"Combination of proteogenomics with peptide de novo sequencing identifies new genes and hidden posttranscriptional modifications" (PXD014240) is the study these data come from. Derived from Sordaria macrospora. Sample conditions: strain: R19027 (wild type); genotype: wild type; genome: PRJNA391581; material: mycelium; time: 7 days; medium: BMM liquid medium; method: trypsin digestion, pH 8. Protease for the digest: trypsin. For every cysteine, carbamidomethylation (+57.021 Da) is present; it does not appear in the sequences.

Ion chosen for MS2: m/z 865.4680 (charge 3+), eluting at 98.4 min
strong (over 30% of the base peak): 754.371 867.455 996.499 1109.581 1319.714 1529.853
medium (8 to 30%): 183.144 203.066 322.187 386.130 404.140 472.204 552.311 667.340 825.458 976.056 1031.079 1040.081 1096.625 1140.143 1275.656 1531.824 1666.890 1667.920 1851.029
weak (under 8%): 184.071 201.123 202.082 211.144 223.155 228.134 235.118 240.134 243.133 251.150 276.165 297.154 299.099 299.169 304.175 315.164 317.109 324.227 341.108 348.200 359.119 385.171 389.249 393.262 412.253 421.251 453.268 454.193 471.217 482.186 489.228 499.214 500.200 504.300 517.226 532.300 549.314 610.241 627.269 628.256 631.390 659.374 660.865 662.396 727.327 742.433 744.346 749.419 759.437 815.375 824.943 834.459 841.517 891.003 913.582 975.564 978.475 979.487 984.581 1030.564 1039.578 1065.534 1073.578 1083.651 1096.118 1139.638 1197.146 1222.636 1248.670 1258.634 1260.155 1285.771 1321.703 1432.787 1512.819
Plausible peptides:
#1 SDNSLQVALHPLPILEISDYITR (confidence 99%)
Modified residues: none
Elemental formula: C116H188N30O37
Error: +2.7 ppm
Matched intensity: 75%
Protein match: COP9 signalosome complex subunit 6 (SMACR_07365, A0A8S8ZQD8)
Protein positions: 15-37
Organism: Sordaria macrospora
Precursor neutral mass: 2593.382 Da
Peak assignments: 184.07 [NS-H2O internal], 201.12 [SL internal], 202.08 [NS internal], 203.07 [b2], 211.14 [PL internal], 223.16 [LH-CO internal], 228.13 [QV internal], 235.12 [HP internal], 243.13 [LE internal], 251.15 [LH internal], 276.17 [y2], 297.15 [NSL-H2O internal], 299.10 [b3-H2O], 299.17 [QVA internal], 315.16 [NSL internal], 317.11 [b3], 322.19 [ALH internal], 324.23 [LPI internal], 348.20 [LHP internal], 386.13 [b4-H2O], 389.25 [y3], 404.14 [b4], 412.25 [LQVA internal], 421.25 [VALH internal], 453.27 [PILE internal], 489.23 [a5], 499.21 [b5-H2O], 500.20 [b5-NH3], 517.23 [b5], 552.31 [y4], 627.27 [b6-H2O], 628.26 [b6-NH3], 667.34 [y5], 727.33 [b7-NH3], 744.35 [b7], 754.37 [y6], 815.38 [b8], 824.94 [y14-H2O²⁺], 825.46 [y14-NH3²⁺], 867.46 [y7], 975.56 [y17²⁺], 978.48 [y8-H2O], 996.50 [y8], 1030.56 [y18-H2O²⁺], 1031.08 [y18-NH3²⁺], 1039.58 [y18²⁺], 1065.53 [b10], 1096.12 [y19²⁺], 1109.58 [y9], 1139.64 [y20²⁺], 1258.63 [b12-NH3], 1275.66 [b12], 1319.71 [y11], 1432.79 [y12], 1512.82 [y13-NH3], 1529.85 [y13], 1666.89 [y14], 1851.03 [y16]